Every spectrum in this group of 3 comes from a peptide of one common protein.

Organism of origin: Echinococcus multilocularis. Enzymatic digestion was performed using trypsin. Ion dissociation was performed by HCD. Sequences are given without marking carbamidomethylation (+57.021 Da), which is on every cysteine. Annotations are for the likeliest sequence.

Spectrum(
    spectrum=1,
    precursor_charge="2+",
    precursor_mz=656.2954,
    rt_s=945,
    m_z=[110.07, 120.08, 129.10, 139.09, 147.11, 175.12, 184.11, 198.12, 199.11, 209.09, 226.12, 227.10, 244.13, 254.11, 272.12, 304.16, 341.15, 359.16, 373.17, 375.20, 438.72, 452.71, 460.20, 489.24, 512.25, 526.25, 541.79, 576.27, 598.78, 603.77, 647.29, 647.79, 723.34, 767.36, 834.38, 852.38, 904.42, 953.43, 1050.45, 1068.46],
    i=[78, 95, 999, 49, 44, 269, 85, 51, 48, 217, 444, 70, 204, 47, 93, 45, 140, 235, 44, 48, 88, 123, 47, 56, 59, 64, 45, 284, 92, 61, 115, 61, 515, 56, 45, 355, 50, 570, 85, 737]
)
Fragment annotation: {"175.12": "y1 +R", "304.16": "y2 +E", "375.20": "y3 +A", "489.24": "y4 +N", "576.27": "y5 +S", "723.34": "y6 +F", "852.38": "y7 +E", "953.43": "y8 +T", "1068.46": "y9 +D", "598.78": "y10^2 +K", "244.13": "b2 +DK", "359.16": "b3 +D", "460.20": "b4 +T", "834.38": "y7-H2O", "1050.45": "y9-H2O", "226.12": "b2-H2O", "227.10": "b2-NH3", "341.15": "b3-H2O", "647.29": "p-H2O^2", "647.79": "p-NH3^2", "120.08": "imm(F)"}
Interpretation: DKDTEFSNAER
Confidence: very high

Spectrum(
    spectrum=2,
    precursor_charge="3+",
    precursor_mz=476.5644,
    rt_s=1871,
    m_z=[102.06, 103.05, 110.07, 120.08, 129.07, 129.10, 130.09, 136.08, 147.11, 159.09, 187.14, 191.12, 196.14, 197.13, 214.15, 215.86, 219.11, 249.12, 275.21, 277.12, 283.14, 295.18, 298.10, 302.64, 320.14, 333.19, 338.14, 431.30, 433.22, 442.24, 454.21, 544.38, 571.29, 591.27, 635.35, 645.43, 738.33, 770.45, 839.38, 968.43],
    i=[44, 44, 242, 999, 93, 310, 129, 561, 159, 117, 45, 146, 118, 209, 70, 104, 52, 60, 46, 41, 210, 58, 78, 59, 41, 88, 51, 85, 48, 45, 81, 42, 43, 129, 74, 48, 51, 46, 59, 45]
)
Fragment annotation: {"147.11": "y1 +K", "454.21": "y3 +CF", "591.27": "y4 +H", "738.33": "y5 +F", "839.38": "y6 +T", "968.43": "y7 +E", "129.10": "y1-H2O", "130.09": "y1-NH3", "295.18": "b3-H2O", "442.24": "b4-H2O", "571.29": "b5-H2O", "214.15": "a2", "191.12": "internal-AF-CO", "219.11": "internal-AF", "249.12": "internal-TF", "277.12": "internal-FE", "298.10": "internal-HC", "102.06": "imm(E)", "110.07": "imm(H)", "120.08": "imm(F)"}
Interpretation: QIAFETFHCFK
Confidence: very high
Probably co-isolated: EHALLAFTLGVKK, charge 3, m/z 476.29; its peaks: y2 275.21, b3 338.14, y4 431.30, y5 544.38, b6 635.35, y6 645.43

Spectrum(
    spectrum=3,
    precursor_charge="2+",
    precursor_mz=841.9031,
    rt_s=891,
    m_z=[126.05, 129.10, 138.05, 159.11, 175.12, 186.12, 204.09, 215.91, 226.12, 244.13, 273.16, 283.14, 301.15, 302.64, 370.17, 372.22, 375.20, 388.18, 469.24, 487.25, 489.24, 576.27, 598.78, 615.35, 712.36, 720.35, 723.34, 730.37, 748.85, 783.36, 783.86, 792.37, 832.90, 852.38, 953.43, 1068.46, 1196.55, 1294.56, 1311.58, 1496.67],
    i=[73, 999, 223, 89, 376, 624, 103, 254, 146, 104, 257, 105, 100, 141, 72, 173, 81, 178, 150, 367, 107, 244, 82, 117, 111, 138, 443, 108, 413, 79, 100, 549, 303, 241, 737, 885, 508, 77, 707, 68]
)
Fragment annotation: {"175.12": "y1 +R", "375.20": "y3 +AE", "489.24": "y4 +N", "576.27": "y5 +S", "723.34": "y6 +F", "852.38": "y7 +E", "953.43": "y8 +T", "1068.46": "y9 +D", "1196.55": "y10 +K", "598.78": "y10^2", "1311.58": "y11 +D", "720.35": "y12^2 +K", "748.85": "y13^2 +G", "792.37": "y14^2 +S", "244.13": "b3 +VSG", "372.22": "b4 +K", "487.25": "b5 +D", "615.35": "b6 +K", "730.37": "b7 +D", "1294.56": "y11-NH3", "783.36": "y14-H2O^2", "783.86": "y14-NH3^2", "226.12": "b3-H2O", "469.24": "b5-H2O", "712.36": "b7-H2O", "159.11": "a2", "832.90": "p-H2O^2", "186.12": "internal-GK", "273.16": "internal-SGK", "301.15": "internal-GKD", "388.18": "internal-SGKD"}
Interpretation: VSGKDKDTEFSNAER
Confidence: very high

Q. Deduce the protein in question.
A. Calcium binding protein 39 (EmuJ_000203600, A0A087W0P8).

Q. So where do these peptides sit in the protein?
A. VSGKDKDTEFSNAER (96-110), DKDTEFSNAER (100-110), QIAFETFHCFK (319-329).

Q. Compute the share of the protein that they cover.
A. The covered part amounts to 26 of 389 residues (7%).